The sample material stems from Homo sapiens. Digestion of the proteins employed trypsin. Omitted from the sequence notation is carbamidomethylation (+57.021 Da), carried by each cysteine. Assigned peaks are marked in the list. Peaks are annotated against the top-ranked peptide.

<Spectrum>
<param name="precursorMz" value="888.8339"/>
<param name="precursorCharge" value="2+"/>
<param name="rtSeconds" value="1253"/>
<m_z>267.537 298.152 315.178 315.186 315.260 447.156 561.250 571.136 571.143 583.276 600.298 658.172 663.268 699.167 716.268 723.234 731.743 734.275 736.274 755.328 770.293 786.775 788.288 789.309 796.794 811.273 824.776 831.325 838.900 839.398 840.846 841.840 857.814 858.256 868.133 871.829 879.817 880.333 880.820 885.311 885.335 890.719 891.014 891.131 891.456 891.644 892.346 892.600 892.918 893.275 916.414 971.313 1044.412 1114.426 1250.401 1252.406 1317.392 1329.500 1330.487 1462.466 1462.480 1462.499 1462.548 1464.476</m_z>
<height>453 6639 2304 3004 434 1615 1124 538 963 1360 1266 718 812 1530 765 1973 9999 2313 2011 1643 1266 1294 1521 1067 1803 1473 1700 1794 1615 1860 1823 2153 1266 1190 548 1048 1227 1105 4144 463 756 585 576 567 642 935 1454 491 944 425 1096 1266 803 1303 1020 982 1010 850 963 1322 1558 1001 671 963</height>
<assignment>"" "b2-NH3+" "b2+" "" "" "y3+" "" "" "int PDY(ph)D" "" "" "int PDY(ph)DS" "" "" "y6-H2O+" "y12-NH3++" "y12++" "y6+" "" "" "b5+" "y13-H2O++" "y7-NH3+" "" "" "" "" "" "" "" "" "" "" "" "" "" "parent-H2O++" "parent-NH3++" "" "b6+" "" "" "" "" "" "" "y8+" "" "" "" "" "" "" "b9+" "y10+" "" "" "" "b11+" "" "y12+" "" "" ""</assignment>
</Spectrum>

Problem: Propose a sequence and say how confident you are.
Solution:
  WKPDY(ph)DSAASEY(ph)GK, probability 99%